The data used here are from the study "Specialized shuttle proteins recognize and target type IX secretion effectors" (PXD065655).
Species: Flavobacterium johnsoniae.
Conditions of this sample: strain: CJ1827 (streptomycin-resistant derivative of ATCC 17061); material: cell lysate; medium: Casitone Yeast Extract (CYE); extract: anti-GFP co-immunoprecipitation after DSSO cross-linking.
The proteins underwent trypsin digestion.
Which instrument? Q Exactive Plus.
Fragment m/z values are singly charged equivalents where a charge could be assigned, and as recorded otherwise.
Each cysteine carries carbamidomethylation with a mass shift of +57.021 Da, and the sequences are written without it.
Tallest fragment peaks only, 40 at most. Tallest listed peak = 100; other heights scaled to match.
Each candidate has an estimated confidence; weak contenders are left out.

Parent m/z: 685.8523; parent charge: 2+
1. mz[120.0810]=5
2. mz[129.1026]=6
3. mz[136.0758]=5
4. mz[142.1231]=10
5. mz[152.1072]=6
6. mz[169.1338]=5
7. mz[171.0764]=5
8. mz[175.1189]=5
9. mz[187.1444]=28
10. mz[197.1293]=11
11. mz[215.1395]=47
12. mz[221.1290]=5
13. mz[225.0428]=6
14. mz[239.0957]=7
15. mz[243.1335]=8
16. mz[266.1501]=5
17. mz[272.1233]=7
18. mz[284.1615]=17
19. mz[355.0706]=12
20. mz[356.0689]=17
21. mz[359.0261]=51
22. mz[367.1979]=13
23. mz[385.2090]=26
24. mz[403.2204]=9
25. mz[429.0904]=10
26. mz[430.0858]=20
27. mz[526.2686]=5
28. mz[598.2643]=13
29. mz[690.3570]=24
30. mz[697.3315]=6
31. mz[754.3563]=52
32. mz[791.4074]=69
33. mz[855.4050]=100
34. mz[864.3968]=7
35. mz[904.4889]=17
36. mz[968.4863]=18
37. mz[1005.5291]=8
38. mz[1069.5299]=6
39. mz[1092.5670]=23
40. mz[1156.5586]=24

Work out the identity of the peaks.
175.1189 y1 +R, 598.2643 y4 +EM(+15.99)F, 697.3315 y5 +V, 754.3563 y6 +G, 855.4050 y7 +T, 968.4863 y8 +I, 1069.5299 y9 +T, 1156.5586 y10 +S, 215.1395 b2 +LT, 403.2204 b4 +ST, 690.3570 y6-CH4SO, 791.4074 y7-CH4SO, 904.4889 y8-CH4SO, 1005.5291 y9-CH4SO, 526.2686 y9-H2O^2+, 1092.5670 y10-CH4SO, 197.1293 b2-H2O, 284.1615 b3-H2O, 385.2090 b4-H2O, 187.1444 a2, 120.0810 imm F

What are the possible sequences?
LTSTITGVEM(+15.99)FR
Confidence: 0.99
Also possible: nothing close

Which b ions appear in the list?
b2 and b4.

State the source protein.
Elongation factor Tu (tuf, A5FIJ9), residues 253 to 264.

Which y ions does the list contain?
y1, y4, y5, y6, y7, y8, y9 and y10.

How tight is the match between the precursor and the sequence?
theoretical_mz=685.8529; error=-0.8 ppm.